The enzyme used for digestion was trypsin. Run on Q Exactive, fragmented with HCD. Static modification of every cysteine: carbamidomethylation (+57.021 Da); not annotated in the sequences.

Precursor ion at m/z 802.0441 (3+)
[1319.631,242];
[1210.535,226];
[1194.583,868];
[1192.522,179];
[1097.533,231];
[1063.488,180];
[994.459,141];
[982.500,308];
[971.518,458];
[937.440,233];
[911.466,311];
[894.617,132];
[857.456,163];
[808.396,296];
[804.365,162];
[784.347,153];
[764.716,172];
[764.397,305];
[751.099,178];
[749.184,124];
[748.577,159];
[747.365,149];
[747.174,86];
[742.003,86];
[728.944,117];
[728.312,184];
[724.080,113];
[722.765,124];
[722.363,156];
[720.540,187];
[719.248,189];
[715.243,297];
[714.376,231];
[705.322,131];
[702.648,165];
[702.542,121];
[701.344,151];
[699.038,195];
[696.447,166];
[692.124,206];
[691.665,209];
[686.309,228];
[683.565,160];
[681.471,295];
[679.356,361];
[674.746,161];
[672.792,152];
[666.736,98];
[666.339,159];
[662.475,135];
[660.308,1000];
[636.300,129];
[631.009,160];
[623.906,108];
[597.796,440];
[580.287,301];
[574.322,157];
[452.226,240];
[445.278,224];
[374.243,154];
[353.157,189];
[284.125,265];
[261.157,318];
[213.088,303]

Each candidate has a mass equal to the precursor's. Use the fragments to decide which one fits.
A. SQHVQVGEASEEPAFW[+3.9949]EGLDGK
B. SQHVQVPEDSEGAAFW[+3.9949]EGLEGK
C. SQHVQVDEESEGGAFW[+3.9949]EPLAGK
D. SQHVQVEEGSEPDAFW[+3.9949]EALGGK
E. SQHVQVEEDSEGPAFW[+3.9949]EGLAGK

Select D (SQHVQVEEGSEPDAFW[+3.9949]EALGGK). Matched fragment ions of the b and y series: 5 for A, 4 for B, 4 for C, 18 for D and 11 for E.

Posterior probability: 90%
Ions assigned: 213.09 [int(PD)], 261.16 [y3], 284.13 [int(PDA)], 353.16 [b3], 374.24 [y4], 445.28 [y5], 452.23 [b4], 574.32 [y6], 580.29 [b5], 597.80 [y11++], 679.36 [b6], 747.37 [y7-NH3], 764.40 [y7], 808.40 [b7], 911.47 [y8], 937.44 [b8], 982.50 [y9], 994.46 [b9], 1063.49 [b10-H2O], 1097.53 [y10], 1192.52 [b11-H2O], 1194.58 [y11], 1210.54 [b11]